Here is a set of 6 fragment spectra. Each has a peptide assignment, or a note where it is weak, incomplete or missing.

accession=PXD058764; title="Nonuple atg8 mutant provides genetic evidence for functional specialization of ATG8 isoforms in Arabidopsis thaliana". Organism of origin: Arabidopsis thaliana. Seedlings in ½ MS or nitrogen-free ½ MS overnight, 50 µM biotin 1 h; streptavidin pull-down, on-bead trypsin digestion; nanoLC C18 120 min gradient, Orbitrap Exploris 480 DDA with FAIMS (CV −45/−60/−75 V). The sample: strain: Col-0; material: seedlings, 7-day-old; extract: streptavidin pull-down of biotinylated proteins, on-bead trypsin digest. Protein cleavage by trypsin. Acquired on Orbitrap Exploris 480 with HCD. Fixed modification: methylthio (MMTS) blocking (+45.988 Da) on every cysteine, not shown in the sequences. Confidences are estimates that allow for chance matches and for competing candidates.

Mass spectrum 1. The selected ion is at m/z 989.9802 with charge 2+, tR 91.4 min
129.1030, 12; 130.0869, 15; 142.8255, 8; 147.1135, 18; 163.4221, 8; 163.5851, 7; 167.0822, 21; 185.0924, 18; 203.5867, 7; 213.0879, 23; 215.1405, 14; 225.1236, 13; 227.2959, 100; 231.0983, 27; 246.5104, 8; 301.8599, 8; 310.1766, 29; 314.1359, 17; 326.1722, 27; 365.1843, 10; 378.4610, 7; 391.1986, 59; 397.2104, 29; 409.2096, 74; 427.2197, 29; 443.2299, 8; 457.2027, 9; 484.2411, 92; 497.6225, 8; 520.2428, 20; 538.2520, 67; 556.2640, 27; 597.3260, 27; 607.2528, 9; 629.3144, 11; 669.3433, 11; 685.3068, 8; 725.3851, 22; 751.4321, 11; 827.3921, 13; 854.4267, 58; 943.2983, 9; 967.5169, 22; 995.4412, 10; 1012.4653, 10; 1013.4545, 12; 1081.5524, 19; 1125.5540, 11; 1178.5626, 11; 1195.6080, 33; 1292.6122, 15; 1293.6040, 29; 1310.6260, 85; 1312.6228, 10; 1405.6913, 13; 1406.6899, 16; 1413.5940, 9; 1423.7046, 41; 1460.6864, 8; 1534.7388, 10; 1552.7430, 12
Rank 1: (-18.01)-ELTTEIDNNIEQISSYK
Certainty: 70%
Explained peaks: {"y1": 147.1135, "y2": 310.1766, "y3": 397.2104, "y4": 484.2411, "y5": 597.3260, "y6": 725.3851, "y7": 854.4267, "y8": 967.5169, "y9": 1081.5524, "y10": 1195.6080, "y11": 1310.6260, "y12": 1423.7046, "y13": 1552.7430, "y14++": 827.3921, "b2": 225.1236, "b3": 326.1722, "b4": 427.2197, "b5": 556.2640, "b6": 669.3433, "b9": 1012.4653, "b10": 1125.5540, "y1-H2O": 129.1030, "y1-NH3": 130.0869, "y10-NH3": 1178.5626, "y11-H2O": 1292.6122, "y11-NH3": 1293.6040, "y12-H2O": 1405.6913, "y12-NH3": 1406.6899, "y13-H2O": 1534.7388, "b4-H2O": 409.2096, "b5-H2O": 538.2520, "b9-NH3": 995.4412, "int(TE-H2O)": 213.0879, "int(LT)": 215.1405, "int(TE)": 231.0983, "int(IDNN)": 457.2027}

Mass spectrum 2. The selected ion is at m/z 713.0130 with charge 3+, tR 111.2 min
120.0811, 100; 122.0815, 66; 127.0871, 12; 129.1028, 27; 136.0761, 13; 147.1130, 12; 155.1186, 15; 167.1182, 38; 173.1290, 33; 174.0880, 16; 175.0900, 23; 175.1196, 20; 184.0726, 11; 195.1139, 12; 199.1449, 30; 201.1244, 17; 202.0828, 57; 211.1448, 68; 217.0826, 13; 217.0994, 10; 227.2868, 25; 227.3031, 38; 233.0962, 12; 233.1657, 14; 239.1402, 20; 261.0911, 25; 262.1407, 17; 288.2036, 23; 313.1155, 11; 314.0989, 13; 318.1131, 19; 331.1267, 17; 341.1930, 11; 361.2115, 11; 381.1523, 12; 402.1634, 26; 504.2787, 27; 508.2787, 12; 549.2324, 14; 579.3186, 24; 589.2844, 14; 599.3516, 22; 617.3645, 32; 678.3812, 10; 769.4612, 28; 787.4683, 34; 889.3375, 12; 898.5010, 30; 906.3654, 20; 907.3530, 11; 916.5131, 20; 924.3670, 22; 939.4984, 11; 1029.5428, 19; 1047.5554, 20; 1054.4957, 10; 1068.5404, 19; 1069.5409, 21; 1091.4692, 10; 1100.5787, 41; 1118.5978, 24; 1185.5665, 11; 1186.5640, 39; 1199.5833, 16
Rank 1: NSEAFSSNSIAME(-18.01)GILSELR
Certainty: 35%
Alternatives: NSEAFS(-18.01)SNSIAMEGILSELR - 15%; NSEAFSS(-18.01)NSIAMEGILSELR - 15%; NSEAFSSNS(-18.01)IAMEGILSELR - 15%
Explained peaks for the leading candidate: {"y1": 175.1196, "y2": 288.2036, "y4": 504.2787, "y5": 617.3645, "y7": 787.4683, "y8": 898.5010, "y9": 1029.5428, "y10": 1100.5787, "b2": 202.0828, "b3": 331.1267, "b4": 402.1634, "b5": 549.2324, "b9": 924.3670, "y5-H2O": 599.3516, "y7-H2O": 769.4612, "b2-H2O": 184.0726, "b3-H2O": 313.1155, "b3-NH3": 314.0989, "b9-H2O": 906.3654, "b9-NH3": 907.3530, "b11-NH3": 1091.4692, "a2": 174.0880, "int(SI-CO)": 173.1290, "int(SI)": 201.1244, "int(SE)": 217.0826, "F immonium": 120.0811}

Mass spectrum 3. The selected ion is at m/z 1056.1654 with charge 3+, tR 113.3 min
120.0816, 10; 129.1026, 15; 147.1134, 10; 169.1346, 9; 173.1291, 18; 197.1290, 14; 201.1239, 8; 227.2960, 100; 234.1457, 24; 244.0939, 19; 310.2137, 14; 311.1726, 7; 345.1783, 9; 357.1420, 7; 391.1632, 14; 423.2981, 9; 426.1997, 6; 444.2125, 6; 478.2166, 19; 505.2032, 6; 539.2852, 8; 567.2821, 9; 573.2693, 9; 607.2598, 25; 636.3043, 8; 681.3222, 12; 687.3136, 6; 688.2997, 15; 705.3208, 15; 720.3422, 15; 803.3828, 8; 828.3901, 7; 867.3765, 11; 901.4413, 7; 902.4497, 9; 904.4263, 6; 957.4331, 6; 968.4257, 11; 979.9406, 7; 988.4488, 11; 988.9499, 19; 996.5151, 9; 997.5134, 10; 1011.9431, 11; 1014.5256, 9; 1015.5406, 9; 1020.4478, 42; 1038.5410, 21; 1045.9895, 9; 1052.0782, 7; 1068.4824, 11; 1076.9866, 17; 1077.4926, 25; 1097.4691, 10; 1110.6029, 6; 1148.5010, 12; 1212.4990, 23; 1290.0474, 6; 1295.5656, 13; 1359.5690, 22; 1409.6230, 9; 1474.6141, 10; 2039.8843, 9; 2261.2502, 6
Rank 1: TVNEFNPVIIPSN(+0.98)GPLNFDETM(+15.99)IEDESK
Certainty: 50%
Alternatives: TVNEFNPVIIPSNGPLN(+0.98)FDETM(+15.99)IEDESK - 45%
Explained peaks for the leading candidate: {"y1": 147.1134, "y2": 234.1457, "y4": 478.2166, "y5": 607.2598, "y6": 720.3422, "y7": 867.3765, "y8": 968.4257, "y9": 1097.4691, "y10": 1212.4990, "y11": 1359.5690, "y18": 2039.8843, "y18++": 1020.4478, "y19++": 1076.9866, "b2": 201.1239, "b4": 444.2125, "b6": 705.3208, "b8": 901.4413, "b9": 1014.5256, "y1-H2O": 129.1026, "y3-H2O": 345.1783, "y7-CH4SO": 803.3828, "y8-CH4SO": 904.4263, "y10-CH4SO": 1148.5010, "y11-CH4SO": 1295.5656, "y18-CH4SO++": 988.4488, "y19-NH3++": 1068.4824, "b4-H2O": 426.1997, "b5-H2O": 573.2693, "b6-H2O": 687.3136, "b6-NH3": 688.2997, "b9-H2O": 996.5151, "a2": 173.1291, "int(PV-CO)": 169.1346, "int(PV)": 197.1290, "int(NE)": 244.0939, "int(PVI)": 310.2137, "int(NPV)": 311.1726, "int(PSN(+0.98)G)": 357.1420, "int(NEF)": 391.1632, "int(PVII)": 423.2981, "int(NEFN)": 505.2032, "int(PSN(+0.98)GPL)": 567.2821, "F immonium": 120.0816, "y18-CH4SO++ iso1": 988.9499, "b9-H2O iso1": 997.5134, "y19++ iso1": 1077.4926}

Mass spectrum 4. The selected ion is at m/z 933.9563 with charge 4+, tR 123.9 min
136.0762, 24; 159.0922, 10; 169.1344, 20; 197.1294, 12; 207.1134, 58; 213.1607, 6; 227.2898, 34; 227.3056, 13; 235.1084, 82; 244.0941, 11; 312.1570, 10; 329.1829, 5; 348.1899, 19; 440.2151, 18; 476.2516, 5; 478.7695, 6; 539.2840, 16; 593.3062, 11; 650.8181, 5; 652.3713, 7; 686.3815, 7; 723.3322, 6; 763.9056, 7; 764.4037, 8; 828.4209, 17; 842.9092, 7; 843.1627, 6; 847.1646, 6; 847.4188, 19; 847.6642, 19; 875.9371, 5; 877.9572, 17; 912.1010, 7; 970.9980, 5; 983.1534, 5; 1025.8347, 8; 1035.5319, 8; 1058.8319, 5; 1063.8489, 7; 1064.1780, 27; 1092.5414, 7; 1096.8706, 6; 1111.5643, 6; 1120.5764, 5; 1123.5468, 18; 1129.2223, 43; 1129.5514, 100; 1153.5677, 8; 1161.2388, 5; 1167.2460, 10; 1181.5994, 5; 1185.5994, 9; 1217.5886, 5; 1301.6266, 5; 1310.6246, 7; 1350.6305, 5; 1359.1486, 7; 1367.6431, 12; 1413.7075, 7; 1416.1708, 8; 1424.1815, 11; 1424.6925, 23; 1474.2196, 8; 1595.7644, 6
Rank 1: AYIPVDQVINGEEVDQWVEILDNDRNPIQGGSK and a sodium ion in place of a proton (+21.982 Da), position not fixed by the fragments
Certainty: 90%
Explained peaks: {"y5": 476.2516, "y7": 686.3815, "y9++": 478.7695, "y11": 1185.5994, "y11++": 593.3062, "y12++": 650.8181, "y13": 1413.7075, "y14++": 763.9056, "y15++": 828.4209, "y16++": 877.9572, "y17++": 970.9980, "y19++": 1092.5414, "y21++": 1217.5886, "y23++": 1310.6246, "y24++": 1367.6431, "y24+++": 912.1010, "y25++": 1424.1815, "y28+++": 1063.8489, "y29+++": 1096.8706, "y30+++": 1129.2223, "y30++++": 847.1646, "b2": 235.1084, "b3": 348.1899, "y23-H2O++": 1301.6266, "y24-NH3++": 1359.1486, "a2": 207.1134, "int(PV-CO)": 169.1344, "int(PV)": 197.1294, "int(VI)": 213.1607, "int(DQ)": 244.0941, "int(PVD)": 312.1570, "int(PVDQ)": 440.2151, "int(PVDQV)": 539.2840, "int(PVDQVI)": 652.3713, "Y immonium": 136.0762, "W immonium": 159.0922, "y14++ iso1": 764.4037, "y30++++ iso1": 847.4188, "y30++++ iso2": 847.6642, "y30+++ iso1": 1129.5514, "y25++ iso1": 1424.6925}

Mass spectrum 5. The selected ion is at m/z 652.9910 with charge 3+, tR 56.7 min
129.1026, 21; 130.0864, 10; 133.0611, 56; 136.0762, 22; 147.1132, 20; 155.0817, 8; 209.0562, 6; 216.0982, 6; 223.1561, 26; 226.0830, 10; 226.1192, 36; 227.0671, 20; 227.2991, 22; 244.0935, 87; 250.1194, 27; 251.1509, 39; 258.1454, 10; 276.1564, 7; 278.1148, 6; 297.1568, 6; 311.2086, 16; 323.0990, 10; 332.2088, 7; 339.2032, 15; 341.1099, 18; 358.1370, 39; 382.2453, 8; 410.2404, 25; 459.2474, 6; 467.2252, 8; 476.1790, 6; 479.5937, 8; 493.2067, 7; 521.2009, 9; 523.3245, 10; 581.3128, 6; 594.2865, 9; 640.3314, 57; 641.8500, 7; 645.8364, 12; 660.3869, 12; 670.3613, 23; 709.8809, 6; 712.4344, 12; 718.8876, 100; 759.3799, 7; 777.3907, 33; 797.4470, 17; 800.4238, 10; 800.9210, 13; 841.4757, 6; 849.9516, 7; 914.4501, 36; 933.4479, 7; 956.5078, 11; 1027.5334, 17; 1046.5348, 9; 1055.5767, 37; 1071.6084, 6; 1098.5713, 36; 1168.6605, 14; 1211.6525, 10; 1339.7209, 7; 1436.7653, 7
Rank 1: DQNYPGAIAIHHPN(-17.03)VAEK
Certainty: 70%
Explained peaks: {"y1": 147.1132, "y2": 276.1564, "y6": 640.3314, "y7": 777.3907, "y8": 914.4501, "y9": 1027.5334, "y10": 1098.5713, "y11": 1211.6525, "y12++": 641.8500, "y13": 1339.7209, "y13++": 670.3613, "y14": 1436.7653, "y14++": 718.8876, "y15++": 800.4238, "b2": 244.0935, "b3": 358.1370, "b4": 521.2009, "y1-H2O": 129.1026, "y1-NH3": 130.0864, "y2-H2O": 258.1454, "y7-H2O": 759.3799, "y14-H2O++": 709.8809, "b2-H2O": 226.0830, "b2-NH3": 227.0671, "b3-NH3": 341.1099, "a2": 216.0982, "a4": 493.2067, "int(PG)": 155.0817, "int(IH-CO)": 223.1561, "int(PGA)": 226.1192, "int(NY-CO)": 250.1194, "int(IH)": 251.1509, "int(NY)": 278.1148, "int(PGAI)": 339.2032, "int(PGAIA)": 410.2404, "int(AIHH)": 459.2474, "int(PGAIAI)": 523.3245, "Y immonium": 136.0762, "y15++ iso1": 800.9210}

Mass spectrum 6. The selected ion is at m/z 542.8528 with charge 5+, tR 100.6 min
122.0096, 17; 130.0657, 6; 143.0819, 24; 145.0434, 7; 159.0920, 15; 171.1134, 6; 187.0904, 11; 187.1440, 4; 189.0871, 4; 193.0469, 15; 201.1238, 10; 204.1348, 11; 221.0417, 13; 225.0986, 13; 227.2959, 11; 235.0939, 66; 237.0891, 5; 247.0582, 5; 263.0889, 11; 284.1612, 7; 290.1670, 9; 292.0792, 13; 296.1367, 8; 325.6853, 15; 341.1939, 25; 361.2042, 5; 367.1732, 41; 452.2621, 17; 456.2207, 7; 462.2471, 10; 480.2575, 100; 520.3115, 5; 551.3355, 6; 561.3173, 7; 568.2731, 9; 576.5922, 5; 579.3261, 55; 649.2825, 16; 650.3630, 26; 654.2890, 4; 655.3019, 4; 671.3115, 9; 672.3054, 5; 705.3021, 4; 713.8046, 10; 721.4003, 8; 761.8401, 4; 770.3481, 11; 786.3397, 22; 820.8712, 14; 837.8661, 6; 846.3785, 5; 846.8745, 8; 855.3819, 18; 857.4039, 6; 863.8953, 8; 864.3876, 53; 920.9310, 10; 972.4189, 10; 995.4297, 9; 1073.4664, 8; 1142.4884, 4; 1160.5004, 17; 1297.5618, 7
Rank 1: HSAALVAACISTIEHSTWNESN(+0.98)HGK
Certainty: 85%
Alternatives: HSAALVAACISTIEHSTWN(+0.98)ESNHGK - 15%
PTMs: deamidation on N22
Order not fixed by the main ion series: H1-S2, N19-S21
Explained peaks for the leading candidate: {"y2": 204.1348, "y3": 341.1939, "y4": 456.2207, "y7": 786.3397, "y8": 972.4189, "y9": 1073.4664, "y10": 1160.5004, "y11": 1297.5618, "y11++": 649.2825, "y12++": 713.8046, "y13++": 770.3481, "y14++": 820.8712, "y15++": 864.3876, "y15+++": 576.5922, "y16++": 920.9310, "y17++": 995.4297, "b2": 225.0986, "b3": 296.1367, "b4": 367.1732, "b5": 480.2575, "b6": 579.3261, "b6++": 290.1670, "b7": 650.3630, "b7++": 325.6853, "b8": 721.4003, "b8++": 361.2042, "b24+++": 855.3819, "y6-H2O": 654.2890, "y10-H2O": 1142.4884, "y13-NH3++": 761.8401, "b5-H2O": 462.2471, "b6-H2O": 561.3173, "a5": 452.2621, "a6": 551.3355, "int(AA)": 143.0819, "int(VA)": 171.1134, "int(ST)": 189.0871, "int(AC-CO)": 193.0469, "int(IS)": 201.1238, "int(AC)": 221.0417, "int(CI-CO)": 235.0939, "int(CI)": 263.0889, "int(AAC)": 292.0792, "W immonium": 159.0920}